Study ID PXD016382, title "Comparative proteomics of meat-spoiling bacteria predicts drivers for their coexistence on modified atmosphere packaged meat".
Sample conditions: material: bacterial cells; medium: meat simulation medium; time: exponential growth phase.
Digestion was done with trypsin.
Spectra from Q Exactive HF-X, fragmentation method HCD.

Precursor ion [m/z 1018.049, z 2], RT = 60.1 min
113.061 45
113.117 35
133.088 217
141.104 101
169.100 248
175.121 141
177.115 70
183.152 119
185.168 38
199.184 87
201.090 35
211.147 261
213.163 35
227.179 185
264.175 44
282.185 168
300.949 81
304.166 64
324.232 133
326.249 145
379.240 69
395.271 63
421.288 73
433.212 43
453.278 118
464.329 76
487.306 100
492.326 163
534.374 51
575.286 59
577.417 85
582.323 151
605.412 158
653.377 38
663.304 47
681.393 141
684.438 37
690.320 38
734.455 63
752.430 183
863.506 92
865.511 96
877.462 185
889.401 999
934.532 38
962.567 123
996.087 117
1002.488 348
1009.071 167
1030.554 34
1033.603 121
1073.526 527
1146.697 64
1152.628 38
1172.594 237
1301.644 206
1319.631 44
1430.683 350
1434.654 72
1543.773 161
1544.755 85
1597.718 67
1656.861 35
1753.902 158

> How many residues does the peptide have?
18 amino acid residues.

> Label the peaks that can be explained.
889.401  y7
1073.526  y9
1430.683  y12
1002.488  y8
211.147  int. PL
169.100  b2
1172.594  y10
1301.644  y11
877.462  y15²⁺
282.185  b3
492.326  b5
1543.773  y13
1753.902  y15
605.412  b6
582.323  int. PLIEE
681.393  int. PLIEEV
175.121  y1
324.232  int. LPL
962.567  b9
1033.603  b10
183.152  int. PL-CO
453.278  int. PLIE
141.104  a2
863.506  b8
577.417  a6
464.329  a5
421.288  int. PLPL
379.240  b4
304.166  y2
1146.697  b11
734.455  b7
534.374  int. PLPLI
663.304  y5
264.175  b3-H2O
433.212  y3
1656.861  y14

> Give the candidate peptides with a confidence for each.
APLPLIEEVALPETEEER, almost certain
Looks chimeric with: LIVLYDSNDISLDGDLDR (2+), giving b2 227.179, b3 326.249, y5 575.286, y6 690.320, y12 1319.631, y13 1434.654, y14 1597.718